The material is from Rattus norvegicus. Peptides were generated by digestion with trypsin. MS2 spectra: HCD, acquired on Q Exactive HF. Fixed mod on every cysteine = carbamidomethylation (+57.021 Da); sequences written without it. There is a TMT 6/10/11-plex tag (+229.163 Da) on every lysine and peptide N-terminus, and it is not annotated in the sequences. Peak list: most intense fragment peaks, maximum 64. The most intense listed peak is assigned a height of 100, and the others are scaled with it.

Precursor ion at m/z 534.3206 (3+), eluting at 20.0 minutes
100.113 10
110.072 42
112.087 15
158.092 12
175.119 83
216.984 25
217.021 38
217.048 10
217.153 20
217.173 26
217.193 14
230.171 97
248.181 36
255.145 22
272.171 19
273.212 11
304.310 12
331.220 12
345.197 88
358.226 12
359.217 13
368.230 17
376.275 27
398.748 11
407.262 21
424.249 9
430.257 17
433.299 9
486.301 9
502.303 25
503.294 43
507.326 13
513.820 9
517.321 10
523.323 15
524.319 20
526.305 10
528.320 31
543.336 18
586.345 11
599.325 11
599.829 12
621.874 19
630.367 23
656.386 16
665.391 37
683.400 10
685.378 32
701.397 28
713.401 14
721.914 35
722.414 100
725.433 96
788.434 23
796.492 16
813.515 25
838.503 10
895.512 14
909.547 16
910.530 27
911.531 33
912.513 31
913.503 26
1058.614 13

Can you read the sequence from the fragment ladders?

With m/z 534.3206 and charge 3+, the precursor has a neutral mass of 1599.940 Da.

The y-ion series, read from the C-terminus, with a start of 19.018 (water plus a proton):
y1 175.119: +156.101 = R
y2 272.171: +97.052 = P
y(n) 813.515: +541.344 = a gap, left open
y(n) 1058.614: +245.099 = a gap that may be M + N (this step gives no order)
Step from the final y ion to the whole peptide (MH+): 542.33 = a gap, left open

b series, read from the N-terminus, starting from a proton (1.007):
b1 359.217: +358.210 = tentatively E, after taking off the terminal +229.16
b2 430.257: +71.040 = A
b3 543.336: +113.079 = L/I
b4 630.367: +87.031 = S
b5 701.397: +71.030 = A
b6 788.434: +87.037 = S

Putting the steps together: [gap 358.210]ALSAS[gap 541.344]PR. This is not a full sequence. I and L are not distinguished.

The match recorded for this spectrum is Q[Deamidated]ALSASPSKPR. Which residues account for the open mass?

358.210 = [TMT6plex]-Q[Deamidated] (calculated 358.206)
541.344 = PSK[TMT6plex] (calculated 541.343)
The whole peptide comes to 1599.935 Da, against 1599.940 measured.

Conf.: very strong
Peaks accounted for:
175.119 → y1
272.171 → y2
813.515 → y5
407.262 → y5 2+
486.301 → y7 2+
1058.614 → y8
586.345 → y9 2+
621.874 → y10 2+
359.217 → b1
430.257 → b2
543.336 → b3
630.367 → b4
701.397 → b5
788.434 → b6
665.391 → b9 2+
158.092 → y1-NH3
255.145 → y2-NH3
796.492 → y5-NH3
398.748 → y5-NH3 2+
526.305 → b3-NH3
683.400 → b5-H2O
656.386 → b9-H2O 2+
331.220 → a1
528.320 → parent-H2O 3+
112.087 → immonium R-NH3
230.171 → intact tag